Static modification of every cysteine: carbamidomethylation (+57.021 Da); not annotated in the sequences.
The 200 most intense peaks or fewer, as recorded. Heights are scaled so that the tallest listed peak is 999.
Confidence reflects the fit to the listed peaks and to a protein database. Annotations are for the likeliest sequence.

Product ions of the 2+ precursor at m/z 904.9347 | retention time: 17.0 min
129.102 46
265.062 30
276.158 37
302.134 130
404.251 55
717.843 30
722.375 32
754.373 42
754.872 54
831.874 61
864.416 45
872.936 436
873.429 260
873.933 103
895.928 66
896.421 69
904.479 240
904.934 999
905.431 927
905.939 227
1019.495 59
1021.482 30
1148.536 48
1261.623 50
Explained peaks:
parent++: 904.934
parent++ isotope: 905.431
parent-CH4SO++: 872.936
parent++ 2nd isotope: 905.939
b3: 302.134
parent-H2O++: 895.928
b14++: 831.874
y8: 1019.495
y3: 404.251
y12++ isotope: 754.872
y10: 1261.623
y9: 1148.536
y1-H2O: 129.102
y12++: 754.373
y2: 276.158
Likeliest peptide: TAEVM(ox)IEKEDNEKEK
Estimated confidence: 99%
Modifications: oxidation on M5; Formula: C74H125N19O31S; Theoretical neutral mass: 1807.8510 Da; Mass error: +2.1 ppm; Bond coverage: 7 of 14; Neutral mass: 1807.855 Da

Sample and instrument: Protein cleavage by trypsin.